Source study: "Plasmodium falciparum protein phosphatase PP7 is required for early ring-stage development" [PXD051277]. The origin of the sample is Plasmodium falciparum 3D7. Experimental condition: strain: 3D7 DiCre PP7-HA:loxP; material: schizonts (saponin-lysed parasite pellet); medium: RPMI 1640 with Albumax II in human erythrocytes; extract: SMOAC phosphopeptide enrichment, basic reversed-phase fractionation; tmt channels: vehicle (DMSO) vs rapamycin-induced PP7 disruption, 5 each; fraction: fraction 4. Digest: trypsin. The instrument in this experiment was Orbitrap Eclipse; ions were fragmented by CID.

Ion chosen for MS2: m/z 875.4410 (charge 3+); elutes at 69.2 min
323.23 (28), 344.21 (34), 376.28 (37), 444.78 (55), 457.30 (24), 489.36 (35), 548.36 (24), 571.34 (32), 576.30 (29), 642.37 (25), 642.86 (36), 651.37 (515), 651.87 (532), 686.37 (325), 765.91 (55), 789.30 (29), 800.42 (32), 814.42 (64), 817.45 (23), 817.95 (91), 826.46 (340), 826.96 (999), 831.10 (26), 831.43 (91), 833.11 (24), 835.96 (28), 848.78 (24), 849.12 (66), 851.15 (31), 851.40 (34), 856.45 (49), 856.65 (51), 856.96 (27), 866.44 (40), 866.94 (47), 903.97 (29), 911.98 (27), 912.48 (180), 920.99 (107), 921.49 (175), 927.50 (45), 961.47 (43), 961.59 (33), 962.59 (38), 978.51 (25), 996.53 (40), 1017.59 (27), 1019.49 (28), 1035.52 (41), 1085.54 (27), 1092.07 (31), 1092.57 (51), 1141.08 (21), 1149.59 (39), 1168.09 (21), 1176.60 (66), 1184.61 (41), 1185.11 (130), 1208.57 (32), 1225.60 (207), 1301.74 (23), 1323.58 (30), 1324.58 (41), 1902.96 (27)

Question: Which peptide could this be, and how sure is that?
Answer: [TMT6plex]-NINDQIS[Phospho]NDGNIENERIK[TMT6plex] 99%

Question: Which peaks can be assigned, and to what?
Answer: [(376.28, "y1"), (489.36, "y2"), (323.23, "y3 2+"), (444.78, "y5 2+"), (1017.59, "y6"), (1301.74, "y9"), (651.37, "y9 2+"), (765.91, "y11 2+"), (344.21, "b1"), (457.30, "b2"), (571.34, "b3"), (686.37, "b4"), (814.42, "b5"), (927.50, "b6"), (1323.58, "b9"), (642.37, "y9-H2O 2+"), (642.86, "y9-NH3 2+"), (800.42, "y12-H3PO4 2+"), (856.96, "y13-H3PO4 2+"), (920.99, "y14-H3PO4 2+"), (961.47, "y14-NH3 2+"), (978.51, "y15-H3PO4 2+"), (1035.52, "y16-H3PO4 2+"), (1092.07, "y17-H3PO4 2+"), (996.53, "b7-H3PO4"), (1225.60, "b9-H3PO4"), (1019.49, "b16-H3PO4 2+"), (651.87, "y9 2+ isotope"), (921.49, "y14-H3PO4 2+ isotope"), (1092.57, "y17-H3PO4 2+ isotope"), (1324.58, "b9 isotope")]